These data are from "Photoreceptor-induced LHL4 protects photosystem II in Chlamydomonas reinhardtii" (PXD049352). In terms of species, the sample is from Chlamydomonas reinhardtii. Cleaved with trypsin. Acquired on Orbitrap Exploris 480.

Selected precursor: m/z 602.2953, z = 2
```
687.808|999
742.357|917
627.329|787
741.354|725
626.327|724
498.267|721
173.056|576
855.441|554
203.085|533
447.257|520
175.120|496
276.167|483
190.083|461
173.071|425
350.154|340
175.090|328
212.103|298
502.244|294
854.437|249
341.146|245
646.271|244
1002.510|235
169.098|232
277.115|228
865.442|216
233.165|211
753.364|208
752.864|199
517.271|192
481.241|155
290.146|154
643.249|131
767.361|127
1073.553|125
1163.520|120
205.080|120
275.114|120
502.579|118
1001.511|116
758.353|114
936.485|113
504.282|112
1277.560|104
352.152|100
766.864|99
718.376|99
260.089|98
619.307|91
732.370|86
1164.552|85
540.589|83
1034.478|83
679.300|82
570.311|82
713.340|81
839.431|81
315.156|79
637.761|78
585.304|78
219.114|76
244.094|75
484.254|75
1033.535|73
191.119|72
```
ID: MAFLDGAPPER (0.99)
Molecular formula: C53H82N14O16S; Calculated monoisotopic mass: 1202.5754 Da; Explained intensity: 29%; Backbone bonds with an ion: 6 of 10; Taxon: Chlamydomonas reinhardtii; Neutral mass: 1202.576 Da
Fragment ions:
175.120,y1
498.267,y4
626.327,y6
741.354,y7
854.437,y8
1001.511,y9
203.085,b2
350.154,b3
481.241,y4-NH3
175.090,a2
244.094,int DGA
341.146,int DGAP